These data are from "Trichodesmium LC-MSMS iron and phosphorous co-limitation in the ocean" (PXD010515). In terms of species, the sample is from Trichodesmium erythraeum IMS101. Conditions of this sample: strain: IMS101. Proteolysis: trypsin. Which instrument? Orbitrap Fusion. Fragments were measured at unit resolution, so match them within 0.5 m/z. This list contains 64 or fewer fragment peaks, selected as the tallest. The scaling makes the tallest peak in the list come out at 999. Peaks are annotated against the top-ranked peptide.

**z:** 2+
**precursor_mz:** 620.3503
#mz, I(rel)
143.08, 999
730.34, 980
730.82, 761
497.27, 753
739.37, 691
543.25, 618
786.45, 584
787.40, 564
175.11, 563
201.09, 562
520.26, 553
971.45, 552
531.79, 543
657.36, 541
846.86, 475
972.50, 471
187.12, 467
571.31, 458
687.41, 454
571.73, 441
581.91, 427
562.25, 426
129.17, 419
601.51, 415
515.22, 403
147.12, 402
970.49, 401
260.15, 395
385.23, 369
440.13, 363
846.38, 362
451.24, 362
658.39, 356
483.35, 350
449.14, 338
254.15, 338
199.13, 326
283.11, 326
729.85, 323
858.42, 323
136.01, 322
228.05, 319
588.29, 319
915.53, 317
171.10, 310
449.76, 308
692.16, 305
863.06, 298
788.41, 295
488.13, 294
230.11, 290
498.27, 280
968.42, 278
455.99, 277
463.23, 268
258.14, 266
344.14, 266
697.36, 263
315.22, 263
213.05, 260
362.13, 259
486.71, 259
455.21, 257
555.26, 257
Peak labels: 129.17 -> y1-18, 143.08 -> a2, 147.12 -> y1, 171.10 -> b2, 230.11 -> a3, 258.14 -> b3, 315.22 -> b4, 463.23 -> y9^2, 497.27 -> y5, 498.27 -> y5 M+1, 543.25 -> b6, 697.36 -> y7
ID: IGSGEVSIPPGVK
Reliability: 99%
Modified residues: none
Calculated mass: 1238.6871 Da
Mass error: -0.8 ppm
From protein: Heat shock protein DnaJ-like (Tery_4397, Q10WI9)
Position in protein: 185-197
Species: Trichodesmium erythraeum
Observed mass: 1238.686 Da
Residues whose order the peaks leave open: I1-G2, E5-V6, S7-I8, P9-V12